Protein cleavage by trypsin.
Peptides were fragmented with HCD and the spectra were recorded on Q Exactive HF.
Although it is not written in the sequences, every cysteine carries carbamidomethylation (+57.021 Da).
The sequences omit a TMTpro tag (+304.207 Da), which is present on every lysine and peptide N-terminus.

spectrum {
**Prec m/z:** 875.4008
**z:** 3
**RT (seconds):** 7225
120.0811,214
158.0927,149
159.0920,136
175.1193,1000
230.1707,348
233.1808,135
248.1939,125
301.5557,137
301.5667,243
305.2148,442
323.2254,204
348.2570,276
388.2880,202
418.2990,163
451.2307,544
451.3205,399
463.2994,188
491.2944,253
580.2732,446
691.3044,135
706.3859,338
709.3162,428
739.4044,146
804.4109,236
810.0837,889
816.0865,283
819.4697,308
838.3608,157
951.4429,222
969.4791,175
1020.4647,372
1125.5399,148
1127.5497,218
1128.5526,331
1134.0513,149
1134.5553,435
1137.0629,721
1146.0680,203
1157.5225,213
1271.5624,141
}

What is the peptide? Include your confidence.
WGSALLS[+79.9663]RNHS[+79.9663]LEEEFER (0.99)

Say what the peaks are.
120.0811 [immonium F], 158.0927 [y1-NH3+], 159.0920 [immonium W], 175.1193 [y1+], 305.2148 [cleaved tag], 451.2307 [y3+], 463.2994 [a1+], 491.2944 [b1+], 580.2732 [y4+], 691.3044 [y5-H2O+], 706.3859 [b4+], 709.3162 [y5+], 819.4697 [b5+], 838.3608 [y6+], 951.4429 [y7+], 1020.4647 [y8-H3PO4+], 1157.5225 [y9-H3PO4+], 1271.5624 [y10-H3PO4+]

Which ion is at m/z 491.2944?
The annotation at m/z 491.2944 is b1+, which stands for the first residue (W), charge 1+.

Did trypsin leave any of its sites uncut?
Missed cleavage count: 1; located after R8.

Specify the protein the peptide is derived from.
PEX5-related protein (Pex5l, Q8C437), residues 192 to 209.

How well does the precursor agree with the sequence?
The calculated m/z comes out at 875.4004, for an error of +0.5 ppm.